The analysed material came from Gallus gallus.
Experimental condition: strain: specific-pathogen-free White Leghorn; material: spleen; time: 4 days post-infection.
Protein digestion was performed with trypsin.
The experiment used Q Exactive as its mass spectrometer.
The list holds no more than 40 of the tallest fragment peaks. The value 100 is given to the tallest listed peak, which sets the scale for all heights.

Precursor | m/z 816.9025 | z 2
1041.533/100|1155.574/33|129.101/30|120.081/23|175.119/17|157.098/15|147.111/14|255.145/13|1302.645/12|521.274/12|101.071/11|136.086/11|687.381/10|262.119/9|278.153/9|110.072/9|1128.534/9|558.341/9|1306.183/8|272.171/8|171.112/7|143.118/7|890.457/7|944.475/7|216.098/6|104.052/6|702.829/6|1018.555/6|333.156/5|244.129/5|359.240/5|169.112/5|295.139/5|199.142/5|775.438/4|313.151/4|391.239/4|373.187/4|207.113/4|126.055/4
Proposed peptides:
1) GVSSFNPEQEAQALR (confidence 99%)
Modified residues: none
Elemental formula: C69H109N21O25
Calculated monoisotopic mass: 1631.7903 Da
Error: +0.1 ppm
Matched intensity: 65%
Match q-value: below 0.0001
Protein match: Annexin (ANXA4, A0A8V0Z731)
Residues: 24-38
Organism: Gallus gallus
Neutral mass: 1631.790 Da
Assignments:
1041.533/100 = y9|1155.574/33 = y10|129.101/30 = a2|120.081/23 = immonium F|175.119/17 = y1|157.098/15 = b2|147.111/14 = ?|255.145/13 = ?|1302.645/12 = y11|521.274/12 = y9++|101.071/11 = immonium Q|136.086/11 = ?|687.381/10 = y6|262.119/9 = FN internal|278.153/9 = ?|110.072/9 = ?|1128.534/9 = ?|558.341/9 = y5|1306.183/8 = ?|272.171/8 = ?|171.112/7 = ?|143.118/7 = ?|890.457/7 = ?|944.475/7 = y8|216.098/6 = ?|104.052/6 = ?|702.829/6 = ?|1018.555/6 = ?|333.156/5 = ?|244.129/5 = b3|359.240/5 = y3|169.112/5 = ?|295.139/5 = ?|199.142/5 = ?|775.438/4 = ?|313.151/4 = b4-H2O|391.239/4 = ?|373.187/4 = ?|207.113/4 = ?|126.055/4 = ?